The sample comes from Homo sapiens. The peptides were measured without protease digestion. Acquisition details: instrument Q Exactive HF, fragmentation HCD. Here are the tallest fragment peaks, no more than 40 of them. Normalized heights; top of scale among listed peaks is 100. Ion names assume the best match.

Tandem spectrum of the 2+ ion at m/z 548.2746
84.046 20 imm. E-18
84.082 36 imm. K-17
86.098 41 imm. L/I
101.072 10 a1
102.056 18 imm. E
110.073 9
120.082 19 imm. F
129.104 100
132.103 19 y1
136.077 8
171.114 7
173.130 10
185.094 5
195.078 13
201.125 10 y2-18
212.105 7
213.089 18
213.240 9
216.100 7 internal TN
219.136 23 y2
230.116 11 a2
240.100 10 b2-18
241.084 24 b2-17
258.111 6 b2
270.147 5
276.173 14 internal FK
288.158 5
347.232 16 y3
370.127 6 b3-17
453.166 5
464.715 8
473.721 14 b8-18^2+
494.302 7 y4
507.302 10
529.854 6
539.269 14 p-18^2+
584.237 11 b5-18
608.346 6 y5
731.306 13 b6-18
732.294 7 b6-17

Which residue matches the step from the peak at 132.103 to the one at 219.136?
Difference 87.033, in line with serine (S) (residue mass 87.032).

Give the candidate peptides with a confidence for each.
{"QEETNFKSL": "99%"}

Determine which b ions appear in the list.
b2.